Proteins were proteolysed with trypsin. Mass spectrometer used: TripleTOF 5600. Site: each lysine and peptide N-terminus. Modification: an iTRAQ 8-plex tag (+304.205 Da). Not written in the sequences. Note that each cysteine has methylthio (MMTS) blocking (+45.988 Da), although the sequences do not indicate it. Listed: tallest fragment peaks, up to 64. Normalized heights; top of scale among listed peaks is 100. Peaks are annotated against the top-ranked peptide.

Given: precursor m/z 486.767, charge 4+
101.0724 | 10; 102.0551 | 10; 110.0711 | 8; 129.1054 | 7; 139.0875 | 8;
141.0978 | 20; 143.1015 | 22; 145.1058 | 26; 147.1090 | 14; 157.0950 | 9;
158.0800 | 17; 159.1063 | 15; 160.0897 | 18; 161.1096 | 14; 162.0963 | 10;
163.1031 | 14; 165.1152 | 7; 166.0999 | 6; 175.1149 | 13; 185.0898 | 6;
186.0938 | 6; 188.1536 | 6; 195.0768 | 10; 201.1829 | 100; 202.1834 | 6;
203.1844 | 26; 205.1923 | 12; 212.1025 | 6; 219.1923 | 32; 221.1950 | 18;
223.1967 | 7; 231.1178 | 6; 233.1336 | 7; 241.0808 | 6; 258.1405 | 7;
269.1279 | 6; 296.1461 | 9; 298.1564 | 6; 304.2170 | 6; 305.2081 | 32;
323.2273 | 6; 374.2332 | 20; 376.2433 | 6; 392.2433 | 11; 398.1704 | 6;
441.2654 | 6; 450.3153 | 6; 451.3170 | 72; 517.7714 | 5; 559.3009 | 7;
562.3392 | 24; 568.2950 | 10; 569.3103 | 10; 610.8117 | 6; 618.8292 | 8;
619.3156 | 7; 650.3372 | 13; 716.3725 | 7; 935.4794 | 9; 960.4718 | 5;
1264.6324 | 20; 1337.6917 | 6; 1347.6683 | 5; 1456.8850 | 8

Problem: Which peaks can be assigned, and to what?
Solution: 102.0551 (imm E) | 392.2433 (b1+) | 451.3170 (y1+) | 517.7714 (b6++) | 559.3009 (b7-H2O++) | 562.3392 (y2-NH3+) | 568.2950 (b7++) | 650.3372 (b3+) | 935.4794 (b5+) | 1264.6324 (b8+) | 1347.6683 (b9-H2O+)

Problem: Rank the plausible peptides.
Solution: SEEERVTETQK, secure

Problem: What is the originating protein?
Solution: Radixin (RDX, P35241), residues 510 to 520.

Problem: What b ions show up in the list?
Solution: b1, b3, b5, b6, b7 and b8.

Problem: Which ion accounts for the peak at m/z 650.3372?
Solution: m/z 650.3372 is assigned as b3+, that is, the first 3 residues (SEE), charge 1+.

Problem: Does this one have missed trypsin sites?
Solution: The number of missed sites is 1: after R5.